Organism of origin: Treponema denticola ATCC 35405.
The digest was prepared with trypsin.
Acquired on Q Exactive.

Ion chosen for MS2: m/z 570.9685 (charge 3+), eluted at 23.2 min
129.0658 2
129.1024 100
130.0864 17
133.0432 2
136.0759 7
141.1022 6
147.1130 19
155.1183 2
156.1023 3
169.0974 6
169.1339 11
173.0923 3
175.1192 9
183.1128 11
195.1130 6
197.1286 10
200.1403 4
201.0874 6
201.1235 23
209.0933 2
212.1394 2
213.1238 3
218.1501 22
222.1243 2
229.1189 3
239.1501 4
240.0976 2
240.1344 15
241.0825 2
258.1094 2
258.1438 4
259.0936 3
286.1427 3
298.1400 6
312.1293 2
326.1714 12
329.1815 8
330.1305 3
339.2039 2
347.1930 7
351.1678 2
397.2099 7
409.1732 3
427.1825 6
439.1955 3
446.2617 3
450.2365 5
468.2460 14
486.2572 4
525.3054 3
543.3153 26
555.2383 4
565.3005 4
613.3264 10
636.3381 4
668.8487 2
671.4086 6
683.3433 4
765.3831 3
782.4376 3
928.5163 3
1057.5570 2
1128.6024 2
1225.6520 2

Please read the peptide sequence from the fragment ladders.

Precursor m/z = 570.9685, charge = 3+, neutral mass = 1709.884 Da.

The y series is read from the C-terminus and starts from water plus a proton (19.018):
y1 147.1130: +128.0952 = K
y2 218.1501: +71.0371 = A
y3 347.1930: +129.0429 = E
y4 446.2617: +99.0687 = V
y5 543.3153: +97.0536 = P
y6 671.4086: +128.0933 = K
y8 928.5163: +257.1077 = a gap that could be A + W, or E + Q
y9 1057.5570: +129.0407 = E
y10 1128.6024: +71.0454 = A
y11 1225.6520: +97.0496 = P
Remainder from the last y ion to MH+: 485.24 = an open gap

For the b series, read from the N-terminus and start from a proton (1.007):
b2 229.1189: +228.1116 = a gap that could be D + L/I, or E + V, or M + P
b4 486.2572: +257.1383 = a gap that could be E + K, or R + T

These singly charged ions give only part of the sequence: [228.1116][257.1383]PAE[257.1077]KPVEAK.

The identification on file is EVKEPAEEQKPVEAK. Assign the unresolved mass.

228.1116: EV, 228.111 by calculation
257.1383: KE, 257.138 by calculation
257.1077: EQ, 257.101 by calculation
Peptide mass: 1709.884 Da (calculated).

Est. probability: 99%
Annotated peaks:
- y1-18, 129.1024
- y5, 543.3153
- a2, 201.1235
- y2, 218.1501
- y1, 147.1130
- y1-17, 130.0864
- b4-18, 468.2460
- int(PVE), 326.1714
- y11(2+), 613.3264
- y3-18, 329.1815
- y3, 347.1930
- int(PVEA), 397.2099
- int(EPA), 298.1400
- int(EPAE), 427.1825
- y6, 671.4086
- int(PAEEQ), 555.2383
- b6-18, 636.3381
- b4, 486.2572
- y2-18, 200.1403
- int(AEE), 330.1305
- y4, 446.2617
- y8, 928.5163
- y5-18, 525.3054
- b7-18, 765.3831
- y7-17, 782.4376
- b2, 229.1189
- y9, 1057.5570
- b3-18, 339.2039
- y12-18(2+), 668.8487
- y10, 1128.6024
- y11, 1225.6520